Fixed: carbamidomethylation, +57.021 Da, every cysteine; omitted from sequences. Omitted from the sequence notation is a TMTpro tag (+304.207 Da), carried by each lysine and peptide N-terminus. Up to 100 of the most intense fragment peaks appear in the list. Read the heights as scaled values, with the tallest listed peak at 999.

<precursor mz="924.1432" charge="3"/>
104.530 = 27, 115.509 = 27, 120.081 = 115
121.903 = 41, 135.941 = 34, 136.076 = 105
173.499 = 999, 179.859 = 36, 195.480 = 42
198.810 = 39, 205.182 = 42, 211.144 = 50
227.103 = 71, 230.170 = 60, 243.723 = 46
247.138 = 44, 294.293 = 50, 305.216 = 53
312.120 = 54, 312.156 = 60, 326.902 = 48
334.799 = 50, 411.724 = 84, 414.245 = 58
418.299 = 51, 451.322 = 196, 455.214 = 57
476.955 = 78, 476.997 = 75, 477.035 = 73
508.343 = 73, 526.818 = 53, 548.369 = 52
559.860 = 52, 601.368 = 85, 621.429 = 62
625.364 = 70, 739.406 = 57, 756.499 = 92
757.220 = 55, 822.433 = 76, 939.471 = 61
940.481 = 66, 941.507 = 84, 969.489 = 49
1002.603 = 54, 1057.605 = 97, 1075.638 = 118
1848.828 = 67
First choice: IM[Oxidation]QEFESDTFFPEIDLGK
Chance of being right: 0.90
Close rivals: none
Mods: oxidation on M2
Chemical formula: C114[13C]14H194N22[15N]4O39S
Error: +0.3 ppm
Matched intensity: 25%
Backbone bonds with an ion: 7 of 17
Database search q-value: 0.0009
Observed mass: 2769.408 Da
Residues whose order the peaks leave open: M2-E4, E6-F11, P12-D15
Fragment annotation: y1 at 451.32, y2 at 508.34, y3 at 621.43, y7 at 1075.64, b1 at 418.30, b4 at 822.43, b5 at 969.49, y7-H2O at 1057.61, a5 at 941.51, int. PEID at 455.21, imm. F at 120.08, tag ion at 305.22

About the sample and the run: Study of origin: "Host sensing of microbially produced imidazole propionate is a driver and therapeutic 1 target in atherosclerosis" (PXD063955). The sample was taken from Mus musculus. Peptides were generated by digestion with trypsin. Spectra were recorded on Orbitrap Fusion using HCD fragmentation.